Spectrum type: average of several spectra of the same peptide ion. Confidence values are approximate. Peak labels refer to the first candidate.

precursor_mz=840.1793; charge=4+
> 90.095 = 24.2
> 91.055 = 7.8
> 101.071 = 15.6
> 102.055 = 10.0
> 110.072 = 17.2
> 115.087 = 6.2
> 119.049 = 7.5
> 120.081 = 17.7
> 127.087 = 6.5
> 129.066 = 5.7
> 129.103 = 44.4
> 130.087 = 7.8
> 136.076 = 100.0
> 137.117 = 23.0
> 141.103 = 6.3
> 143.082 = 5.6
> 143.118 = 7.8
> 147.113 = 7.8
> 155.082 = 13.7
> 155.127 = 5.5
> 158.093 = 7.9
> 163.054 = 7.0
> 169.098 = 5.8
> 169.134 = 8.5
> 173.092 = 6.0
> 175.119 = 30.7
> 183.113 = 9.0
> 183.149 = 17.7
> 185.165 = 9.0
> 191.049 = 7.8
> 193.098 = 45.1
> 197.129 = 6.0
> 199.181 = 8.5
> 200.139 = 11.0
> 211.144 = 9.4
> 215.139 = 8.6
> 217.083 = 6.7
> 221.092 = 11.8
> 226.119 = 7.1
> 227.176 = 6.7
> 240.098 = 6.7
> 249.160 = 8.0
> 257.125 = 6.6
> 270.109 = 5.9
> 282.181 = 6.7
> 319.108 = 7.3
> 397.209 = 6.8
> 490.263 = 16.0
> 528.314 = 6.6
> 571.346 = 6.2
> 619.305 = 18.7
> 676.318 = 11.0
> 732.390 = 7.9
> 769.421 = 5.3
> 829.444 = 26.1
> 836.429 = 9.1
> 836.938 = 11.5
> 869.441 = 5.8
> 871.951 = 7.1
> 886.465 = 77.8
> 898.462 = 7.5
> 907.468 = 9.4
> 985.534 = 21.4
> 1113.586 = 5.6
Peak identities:
101.071	imm. Q
102.055	imm. E
158.093	y1-NH3+
175.119	y1+
183.113	b2-NH3+
200.139	b2+
319.108	internal SCQ
397.209	internal GPIE
490.263	y4+
528.314	b6+
619.305	y5+
732.390	y6+
829.444	y7+
836.429	b18++
836.938	b18++ isotope
869.441	y8-NH3+
871.951	b19++
886.465	y8+
898.462	b20-H2O++
907.468	b20++
985.534	y9+
1113.586	y10+
Best hit: AKTGGIKGGLGLAEDTSDAAISCQQVGPIELSDR
How sure: strong
Runners-up: -
Theoretical neutral mass: 3356.6882 Da | Matched intensity: 38% | Protein: Protein CreA (creA, P0AE91) | Residues: 60-93 | Organism: Escherichia coli | Order not fixed by the main ion series: A1-K2, T3-I6, K7-D18, I21-Q24, L31-D33

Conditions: Taxon: Escherichia coli. Fragmentation was carried out by HCD.